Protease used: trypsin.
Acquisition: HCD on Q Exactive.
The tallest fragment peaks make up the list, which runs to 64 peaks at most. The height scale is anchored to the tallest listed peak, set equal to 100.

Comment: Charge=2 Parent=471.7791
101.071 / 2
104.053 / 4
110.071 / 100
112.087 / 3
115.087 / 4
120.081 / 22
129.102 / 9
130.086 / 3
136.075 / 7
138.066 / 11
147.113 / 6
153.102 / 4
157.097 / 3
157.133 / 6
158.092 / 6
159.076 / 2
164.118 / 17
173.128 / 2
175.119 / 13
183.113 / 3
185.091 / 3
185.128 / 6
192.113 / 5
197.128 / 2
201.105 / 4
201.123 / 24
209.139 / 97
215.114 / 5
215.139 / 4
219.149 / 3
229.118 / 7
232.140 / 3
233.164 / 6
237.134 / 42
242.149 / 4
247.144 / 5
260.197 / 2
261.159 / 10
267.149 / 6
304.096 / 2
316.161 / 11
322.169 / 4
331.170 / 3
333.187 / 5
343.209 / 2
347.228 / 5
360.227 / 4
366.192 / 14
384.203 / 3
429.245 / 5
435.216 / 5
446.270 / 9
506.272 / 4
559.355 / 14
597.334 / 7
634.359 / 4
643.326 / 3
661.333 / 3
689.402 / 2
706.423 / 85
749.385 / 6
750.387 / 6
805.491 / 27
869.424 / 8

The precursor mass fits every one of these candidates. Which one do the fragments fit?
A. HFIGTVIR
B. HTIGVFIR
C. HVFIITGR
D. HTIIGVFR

C = HVFIITGR. Counting the matched b and y ions gives 2 for A, 2 for B, 9 for C and 2 for D.

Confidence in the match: 99%
Matched peaks: 175.119 is y1, 232.140 is y2, 333.187 is y3, 446.270 is y4, 559.355 is y5, 706.423 is y6, 805.491 is y7, 237.134 is b2, 384.203 is b3, 158.092 is y1-NH3, 215.114 is y2-NH3, 316.161 is y3-NH3, 429.245 is y4-NH3, 689.402 is y6-NH3, 366.192 is b3-H2O, 209.139 is a2, 159.076 is internal TG, 197.128 is internal IT-H2O, 215.139 is internal IT, 219.149 is internal VF-CO, 233.164 is internal FI-CO, 247.144 is internal VF, 261.159 is internal FI, 360.227 is internal VFI, 110.071 is immonium H, 112.087 is immonium R-NH3, 120.081 is immonium F